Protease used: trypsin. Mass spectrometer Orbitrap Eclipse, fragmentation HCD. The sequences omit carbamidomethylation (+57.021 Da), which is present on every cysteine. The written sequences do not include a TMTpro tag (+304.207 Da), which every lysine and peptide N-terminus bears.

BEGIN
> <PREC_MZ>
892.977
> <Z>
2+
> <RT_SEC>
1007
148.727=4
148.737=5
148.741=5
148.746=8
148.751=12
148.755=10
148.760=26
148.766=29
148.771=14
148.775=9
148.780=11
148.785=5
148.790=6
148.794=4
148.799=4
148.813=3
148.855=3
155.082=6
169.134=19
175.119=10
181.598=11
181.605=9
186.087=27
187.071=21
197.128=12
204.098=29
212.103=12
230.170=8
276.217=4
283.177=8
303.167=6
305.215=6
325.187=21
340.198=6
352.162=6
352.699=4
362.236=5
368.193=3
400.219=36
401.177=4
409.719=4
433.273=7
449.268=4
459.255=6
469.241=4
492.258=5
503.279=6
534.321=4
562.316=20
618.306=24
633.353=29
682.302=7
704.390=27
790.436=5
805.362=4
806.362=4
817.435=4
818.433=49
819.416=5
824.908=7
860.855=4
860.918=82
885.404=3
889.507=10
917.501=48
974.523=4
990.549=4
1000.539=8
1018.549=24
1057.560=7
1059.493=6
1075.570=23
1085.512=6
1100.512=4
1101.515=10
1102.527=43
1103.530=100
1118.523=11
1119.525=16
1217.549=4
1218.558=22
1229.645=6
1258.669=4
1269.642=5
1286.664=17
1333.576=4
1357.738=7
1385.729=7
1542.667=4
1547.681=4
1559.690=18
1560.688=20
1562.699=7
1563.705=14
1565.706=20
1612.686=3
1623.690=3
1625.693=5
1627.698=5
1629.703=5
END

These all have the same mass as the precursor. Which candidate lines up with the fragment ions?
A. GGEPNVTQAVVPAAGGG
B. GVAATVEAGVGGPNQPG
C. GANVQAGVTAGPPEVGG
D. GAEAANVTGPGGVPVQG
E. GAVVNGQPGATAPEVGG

D (GAEAANVTGPGGVPVQG).

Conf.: 99%
Peak annotations: 186.087: y2-H2O | 187.071: y2-NH3 | 204.098: y2 | 212.103: internal-GPG | 303.167: y3 | 305.215: tag ion | 325.187: internal-PVQ | 362.236: b1 | 400.219: y4 | 433.273: b2 | 534.321: a3 | 562.316: b3 | 633.353: b4 | 704.390: b5 | 790.436: a6 | 818.433: b6 | 889.507: a7 | 917.501: b7 | 990.549: a8 | 1000.539: b8-H2O | 1018.549: b8 | 1057.560: b9-H2O | 1075.570: b9 | 1229.645: b11 | 1258.669: a12 | 1269.642: b12-NH3 | 1286.664: b12 | 1357.738: a13 | 1385.729: b13